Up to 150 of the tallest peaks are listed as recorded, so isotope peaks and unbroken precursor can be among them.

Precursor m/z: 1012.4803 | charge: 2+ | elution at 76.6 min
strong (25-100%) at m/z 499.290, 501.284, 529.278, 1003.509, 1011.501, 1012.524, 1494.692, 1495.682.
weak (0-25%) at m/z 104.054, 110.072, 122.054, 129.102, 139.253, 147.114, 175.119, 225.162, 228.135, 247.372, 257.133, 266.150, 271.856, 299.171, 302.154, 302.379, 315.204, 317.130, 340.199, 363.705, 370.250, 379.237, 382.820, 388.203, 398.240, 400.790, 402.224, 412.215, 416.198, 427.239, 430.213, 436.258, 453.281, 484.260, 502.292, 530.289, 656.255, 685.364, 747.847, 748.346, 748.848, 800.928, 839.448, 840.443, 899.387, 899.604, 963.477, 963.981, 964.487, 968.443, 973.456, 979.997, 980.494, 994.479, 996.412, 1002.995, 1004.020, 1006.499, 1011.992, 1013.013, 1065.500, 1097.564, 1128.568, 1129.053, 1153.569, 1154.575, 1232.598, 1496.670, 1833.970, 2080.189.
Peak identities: y1 at 147.114 | y3 at 315.204 | y5 at 499.290 | y6 at 685.364 | y8 at 839.448 | y11 at 1153.569 | y14 at 1494.692 | y14++ at 747.847 | b3 at 302.154 | b5 at 430.213 | b6 at 529.278 | y1-H2O at 129.102 | a6 at 501.284 | precursor++ at 1011.992 | internal AGV at 228.135 | internal GMAG at 317.130 | internal PEDGEQ at 656.255 | M immonium at 104.054 | a6 iso1 at 502.292 | y14++ iso1 at 748.346 | y14++ iso2 at 748.848 | y11 iso1 at 1154.575
Top candidate: LGMAGVPEDGEQPGWPSPAK as its M+1 isotope - good, 90%
Modified residues: none | Matched intensity: 35% | Bond coverage: 9 of 19 | Precursor neutral mass: 2022.946 Da (M+1 peak)

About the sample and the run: Species of origin: Homo sapiens. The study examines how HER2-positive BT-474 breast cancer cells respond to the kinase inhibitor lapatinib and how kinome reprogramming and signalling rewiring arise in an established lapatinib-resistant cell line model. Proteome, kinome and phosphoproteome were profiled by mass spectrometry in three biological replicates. Sample details: material: cultured breast cancer cells. Enzymatic digestion was performed using trypsin. Peptide fragmentation: HCD.